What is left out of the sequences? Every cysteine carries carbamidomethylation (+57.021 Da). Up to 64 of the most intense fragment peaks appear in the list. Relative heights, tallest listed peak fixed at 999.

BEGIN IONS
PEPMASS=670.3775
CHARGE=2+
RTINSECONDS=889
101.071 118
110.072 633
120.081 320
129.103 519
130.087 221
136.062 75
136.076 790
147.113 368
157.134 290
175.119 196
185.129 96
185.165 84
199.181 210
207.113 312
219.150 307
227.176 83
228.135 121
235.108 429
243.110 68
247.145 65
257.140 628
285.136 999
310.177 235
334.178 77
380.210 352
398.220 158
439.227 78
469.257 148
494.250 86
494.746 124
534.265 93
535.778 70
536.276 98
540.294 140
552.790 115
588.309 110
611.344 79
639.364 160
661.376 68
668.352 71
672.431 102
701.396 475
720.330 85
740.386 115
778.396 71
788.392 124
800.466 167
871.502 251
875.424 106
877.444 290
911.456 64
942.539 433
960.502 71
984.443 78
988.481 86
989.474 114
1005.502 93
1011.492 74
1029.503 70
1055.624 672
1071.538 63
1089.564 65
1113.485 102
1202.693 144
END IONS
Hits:
  HFLAAVPETAKR (confidence 99%)
Molecular formula: C61H98N18O16
Precursor error: -0.3 ppm
Share of listed intensity explained: 48%
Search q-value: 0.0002
Neutral mass: 1338.740 Da
Order not shown by the fragments: P7-K11
Peak identities: 175.119 is y1+; 701.396 is y6+; 800.466 is y7+; 871.502 is y8+; 942.539 is y9+; 1055.624 is y10+; 1202.693 is y11+; 285.136 is b2+; 398.220 is b3+; 469.257 is b4+; 540.294 is b5+; 639.364 is b6+; 380.210 is b3-H2O+; 257.140 is a2+; 661.376 is precursor-H2O++; 157.134 is LA-CO internal; 185.129 is LA internal; 110.072 is Imm-H; 120.081 is Imm-F

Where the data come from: The sample: organism: mouse cecal microbiota; treatment: 100% U-13C glucose labelling; medium: deoxygenated M9 medium with 0.3 g/L sodium thioglycolate; setting: anaerobic incubation. Protein digestion was performed with trypsin. Mass spectrometer Orbitrap Fusion Lumos, fragmentation HCD.